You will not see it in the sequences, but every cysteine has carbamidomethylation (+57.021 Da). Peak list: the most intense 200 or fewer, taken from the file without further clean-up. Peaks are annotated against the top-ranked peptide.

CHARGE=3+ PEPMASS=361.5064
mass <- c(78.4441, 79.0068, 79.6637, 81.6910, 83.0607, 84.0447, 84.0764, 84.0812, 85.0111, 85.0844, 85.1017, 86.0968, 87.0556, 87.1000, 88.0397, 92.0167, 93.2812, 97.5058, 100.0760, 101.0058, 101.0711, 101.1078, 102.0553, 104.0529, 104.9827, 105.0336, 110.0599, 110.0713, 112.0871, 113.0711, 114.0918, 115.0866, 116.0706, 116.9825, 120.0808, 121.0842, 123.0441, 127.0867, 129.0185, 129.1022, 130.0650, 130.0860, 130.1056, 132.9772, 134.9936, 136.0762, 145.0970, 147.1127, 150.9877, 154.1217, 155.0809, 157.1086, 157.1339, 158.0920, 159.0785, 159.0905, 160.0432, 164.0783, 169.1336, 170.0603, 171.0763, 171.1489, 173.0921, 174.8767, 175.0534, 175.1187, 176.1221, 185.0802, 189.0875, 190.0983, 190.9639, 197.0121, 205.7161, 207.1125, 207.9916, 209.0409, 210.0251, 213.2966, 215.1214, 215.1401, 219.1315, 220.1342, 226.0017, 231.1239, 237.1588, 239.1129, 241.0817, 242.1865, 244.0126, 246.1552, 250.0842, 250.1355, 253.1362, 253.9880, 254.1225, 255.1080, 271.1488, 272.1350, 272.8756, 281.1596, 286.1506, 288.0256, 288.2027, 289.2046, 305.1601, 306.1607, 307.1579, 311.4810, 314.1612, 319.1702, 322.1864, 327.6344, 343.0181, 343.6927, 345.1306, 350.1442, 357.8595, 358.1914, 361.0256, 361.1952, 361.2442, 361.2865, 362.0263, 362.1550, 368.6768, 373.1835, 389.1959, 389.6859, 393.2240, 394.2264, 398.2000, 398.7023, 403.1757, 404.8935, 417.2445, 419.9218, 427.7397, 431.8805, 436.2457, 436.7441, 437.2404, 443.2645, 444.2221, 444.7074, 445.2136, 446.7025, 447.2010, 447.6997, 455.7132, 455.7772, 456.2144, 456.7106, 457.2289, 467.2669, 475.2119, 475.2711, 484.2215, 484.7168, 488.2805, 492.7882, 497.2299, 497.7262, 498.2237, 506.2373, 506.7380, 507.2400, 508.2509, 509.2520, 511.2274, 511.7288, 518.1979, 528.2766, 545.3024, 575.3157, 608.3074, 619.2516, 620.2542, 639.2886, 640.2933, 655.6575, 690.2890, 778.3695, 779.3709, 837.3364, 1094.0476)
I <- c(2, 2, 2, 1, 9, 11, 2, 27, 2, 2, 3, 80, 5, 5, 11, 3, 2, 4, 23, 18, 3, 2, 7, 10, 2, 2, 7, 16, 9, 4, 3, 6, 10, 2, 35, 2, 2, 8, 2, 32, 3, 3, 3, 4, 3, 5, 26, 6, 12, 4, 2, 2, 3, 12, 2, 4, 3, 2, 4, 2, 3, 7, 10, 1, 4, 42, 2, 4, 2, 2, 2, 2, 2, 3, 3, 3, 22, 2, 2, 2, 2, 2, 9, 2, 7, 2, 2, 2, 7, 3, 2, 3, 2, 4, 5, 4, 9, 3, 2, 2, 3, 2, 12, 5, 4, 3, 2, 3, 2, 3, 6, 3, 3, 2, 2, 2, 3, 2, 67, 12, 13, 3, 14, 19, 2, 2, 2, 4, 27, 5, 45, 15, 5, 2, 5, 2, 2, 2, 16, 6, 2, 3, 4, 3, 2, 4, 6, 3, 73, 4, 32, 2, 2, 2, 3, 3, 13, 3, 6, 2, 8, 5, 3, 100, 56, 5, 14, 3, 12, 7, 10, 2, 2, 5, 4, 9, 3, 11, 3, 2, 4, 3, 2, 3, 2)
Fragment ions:
* 88.0397 = imm(D)
* 104.0529 = imm(M)
* 112.0871 = imm(R-NH3)
* 120.0808 = imm(F)
* 121.0842 = imm(F) isotope
* 145.0970 = a2
* 155.0809 = b2-H2O
* 157.1086 = y1-H2O
* 158.0920 = y1-NH3
* 173.0921 = b2
* 175.1187 = y1
* 176.1221 = y1 isotope
* 272.1350 = int DR
* 305.1601 = y2-NH3
* 322.1864 = y2
* 373.1835 = int TDR
* 389.1959 = y6-H2O 2+
* 389.6859 = y6-NH3 2+
* 393.2240 = y3
* 394.2264 = y3 isotope
* 398.2000 = y6 2+
* 398.7023 = y6 2+ isotope
* 403.1757 = int DRM
* 444.2221 = b4
* 447.2010 = y7-NH3 2+
* 447.6997 = y7-NH3 2+ isotope
* 455.7132 = y7 2+
* 456.2144 = y7 2+ isotope
* 497.2299 = y8-H2O 2+
* 506.2373 = y8 2+
* 506.7380 = y8 2+ isotope
* 507.2400 = y8 2+ 2nd isotope
* 508.2509 = y4
* 509.2520 = y4 isotope
* 639.2886 = y5
* 640.2933 = y5 isotope
* 690.2890 = b6
* 778.3695 = y6-NH3
* 779.3709 = y6-NH3 isotope
Plausible peptides:
#1 ATDRMDAFR	0.99
PTMs: none
Monoisotopic mass: 1081.4975 Da
Mass error: -0.1 ppm
Intensity explained: 42%
Bonds covered: 8 of 8
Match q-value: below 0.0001
Protein: Small ribosomal subunit protein uS5m (MRPS5, P82675)
Residues: 261-269
Species: Homo sapiens
Order not shown by the fragments: none

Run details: Species in the dataset: Homo sapiens and Mus musculus. The protein sample was treated with trypsin for digestion. The mass spectrometer was Q Exactive.